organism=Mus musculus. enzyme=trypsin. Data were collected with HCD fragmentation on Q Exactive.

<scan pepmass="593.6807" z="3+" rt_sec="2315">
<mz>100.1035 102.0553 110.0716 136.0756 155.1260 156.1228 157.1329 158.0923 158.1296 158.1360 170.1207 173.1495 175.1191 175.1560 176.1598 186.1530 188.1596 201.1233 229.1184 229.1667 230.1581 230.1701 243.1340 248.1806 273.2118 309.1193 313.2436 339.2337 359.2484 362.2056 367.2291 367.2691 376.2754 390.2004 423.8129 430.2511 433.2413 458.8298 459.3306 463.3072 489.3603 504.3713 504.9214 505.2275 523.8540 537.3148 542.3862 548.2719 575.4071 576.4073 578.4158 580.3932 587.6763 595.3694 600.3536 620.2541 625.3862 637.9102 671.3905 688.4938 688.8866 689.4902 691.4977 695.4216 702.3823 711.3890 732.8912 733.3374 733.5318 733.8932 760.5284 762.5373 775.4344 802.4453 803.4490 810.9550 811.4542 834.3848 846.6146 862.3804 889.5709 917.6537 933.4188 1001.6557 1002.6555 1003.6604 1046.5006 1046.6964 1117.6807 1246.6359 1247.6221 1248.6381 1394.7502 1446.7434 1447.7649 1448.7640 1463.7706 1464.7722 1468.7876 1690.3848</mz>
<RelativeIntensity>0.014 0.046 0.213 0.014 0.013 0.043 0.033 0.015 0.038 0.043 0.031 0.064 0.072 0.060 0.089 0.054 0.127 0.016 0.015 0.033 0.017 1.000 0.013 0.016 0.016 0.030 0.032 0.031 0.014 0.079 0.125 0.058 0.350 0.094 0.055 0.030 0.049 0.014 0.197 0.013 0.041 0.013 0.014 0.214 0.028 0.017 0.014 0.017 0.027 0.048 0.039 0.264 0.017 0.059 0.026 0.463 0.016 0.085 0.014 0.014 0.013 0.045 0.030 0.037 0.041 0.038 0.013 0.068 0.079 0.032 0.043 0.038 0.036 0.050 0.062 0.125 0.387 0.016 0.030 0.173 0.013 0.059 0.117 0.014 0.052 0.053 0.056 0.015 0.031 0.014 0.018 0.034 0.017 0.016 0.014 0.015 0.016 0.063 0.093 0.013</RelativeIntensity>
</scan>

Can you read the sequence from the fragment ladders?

With a charge of 3+, the precursor at m/z 593.6807 amounts to 1778.020 Da as a neutral molecule.

y series, reading in from the C-terminus, initial value water plus a proton (19.018):
y1 376.2754: +357.2576 = K(+229.16)
y2 733.5318: +357.2564 = K(+229.16)
y3 846.6146: +113.0828 = L/I
y4 917.6537: +71.0391 = A
y5 1046.6964: +129.0427 = E
Gap from the last y ion to MH+: 732.33 = a gap (residues unknown)

b series (read from the N-terminus; start 1.007, a proton):
b1 390.2004: +389.1931 = C(+57.02) with the terminal +229.16
b2 505.2275: +115.0271 = D
b3 620.2541: +115.0266 = D
b4 733.3374: +113.0833 = L/I
b5 862.3804: +129.0430 = E
b6 933.4188: +71.0384 = A
b7 1046.5006: +113.0818 = L/I
Final b -> MH+ less water: 714.52 = a mass that would fit K(+229.16) + K(+229.16)

The spectrum matches (+229.16)-C(+57.02)DDLEALK(+229.16)K(+229.16), whose calculated mass is 1778.022 Da. The steps do not tell L from I, so the letters chosen there are not shown by the ladders.

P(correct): 99%
Interpreted peaks: immonium E 102.0553 | whole tag 230.1701 | y1-NH3 359.2484 | a1 362.2056 | y2 2+ 367.2691 | y1 376.2754 | b1 390.2004 | y3 2+ 423.8129 | y4 2+ 459.3306 | b2 505.2275 | y5 2+ 523.8540 | int(ALK(+229.16)) 542.3862 | y6 2+ 580.3932 | parent-H2O 3+ 587.6763 | b3 620.2541 | y7 2+ 637.9102 | y8 2+ 695.4216 | b8 2+ 702.3823 | b4 733.3374 | y2 733.5318 | a5 834.3848 | y3 846.6146 | b5 862.3804 | y4 917.6537 | b6 933.4188 | b7 1046.5006 | y5 1046.6964